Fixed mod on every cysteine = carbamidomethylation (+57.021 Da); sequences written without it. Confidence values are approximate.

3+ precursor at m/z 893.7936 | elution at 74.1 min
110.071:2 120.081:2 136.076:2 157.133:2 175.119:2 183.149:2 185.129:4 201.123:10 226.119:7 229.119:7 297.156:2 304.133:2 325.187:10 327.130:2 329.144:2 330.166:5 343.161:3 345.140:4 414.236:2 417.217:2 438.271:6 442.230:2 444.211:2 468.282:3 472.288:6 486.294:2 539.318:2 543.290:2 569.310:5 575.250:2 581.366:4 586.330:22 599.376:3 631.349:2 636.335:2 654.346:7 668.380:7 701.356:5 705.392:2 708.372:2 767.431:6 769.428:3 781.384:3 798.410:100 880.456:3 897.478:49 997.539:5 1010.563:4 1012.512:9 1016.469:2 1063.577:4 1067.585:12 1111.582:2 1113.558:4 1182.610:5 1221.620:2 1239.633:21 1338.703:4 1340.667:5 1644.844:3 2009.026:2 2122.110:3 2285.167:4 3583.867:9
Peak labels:
175.119: y1
201.123: a2
226.119: internal PQ
229.119: b2
325.187: internal PQV
327.130: internal PDN
329.144: internal VGDG
330.166: b3
343.161: internal NEV
345.140: internal TNE
438.271: internal PQVI
444.211: internal VTNE
472.288: y4
569.310: y5-NH3
586.330: y5
636.335: b6-H2O
654.346: b6
668.380: internal PQVIMV
701.356: y6
767.431: b7
781.384: y7-NH3
798.410: y7
880.456: b8-H2O
897.478: y8
997.539: b9
1010.563: y9
1067.585: y10
1182.610: y11
1221.620: y12-H2O
1239.633: y12
1338.703: y13
Peptide: DITPQVIMVTNEVGDGIVPDNPLSR (confidence 99%)
Formula: C115H191N31O40S
Mass error: +0.2 ppm
Explained intensity: 76%
Bonds covered: 16 of 24
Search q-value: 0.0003
Observed mass: 2678.359 Da

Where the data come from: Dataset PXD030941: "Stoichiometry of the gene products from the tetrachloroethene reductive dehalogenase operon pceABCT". Digestion protease: trypsin. Mass spectrometer used: Orbitrap Exploris 480.